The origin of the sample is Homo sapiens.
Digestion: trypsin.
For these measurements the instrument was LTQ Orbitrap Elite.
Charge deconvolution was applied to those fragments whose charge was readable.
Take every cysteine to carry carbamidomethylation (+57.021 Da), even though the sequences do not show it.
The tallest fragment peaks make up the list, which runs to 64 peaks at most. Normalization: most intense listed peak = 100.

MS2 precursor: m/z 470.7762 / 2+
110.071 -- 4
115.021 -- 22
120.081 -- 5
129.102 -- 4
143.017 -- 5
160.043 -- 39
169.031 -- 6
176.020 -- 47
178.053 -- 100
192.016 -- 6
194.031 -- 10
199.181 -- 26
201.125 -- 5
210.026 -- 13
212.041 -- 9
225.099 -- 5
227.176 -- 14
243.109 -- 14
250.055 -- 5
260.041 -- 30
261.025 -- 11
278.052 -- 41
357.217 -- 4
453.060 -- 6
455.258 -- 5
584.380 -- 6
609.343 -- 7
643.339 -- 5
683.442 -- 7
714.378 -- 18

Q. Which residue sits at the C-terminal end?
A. S, that is, serine.

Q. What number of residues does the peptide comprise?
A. 9 residues in total.

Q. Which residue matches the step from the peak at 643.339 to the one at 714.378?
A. Difference 71.039, in line with alanine (A) (residue mass 71.037).

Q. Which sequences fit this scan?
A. LLASTLVHS - 0.99

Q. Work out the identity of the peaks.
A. 243.109 y2, 455.258 y4, 643.339 y6, 714.378 y7, 227.176 b2, 225.099 y2-H2O, 199.181 a2, 110.071 immonium H

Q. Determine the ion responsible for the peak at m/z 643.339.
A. Peak at m/z 643.339, assigned y6: the last 6 residues (STLVHS), charge 1+.

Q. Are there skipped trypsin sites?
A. No missed cleavages.

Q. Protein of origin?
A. Bcl-2-associated transcription factor 1 (BCLAF1, Q9NYF8), residues 570 to 578.

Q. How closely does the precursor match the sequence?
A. Theoretical m/z = 470.7767, thus error = -1.2 ppm.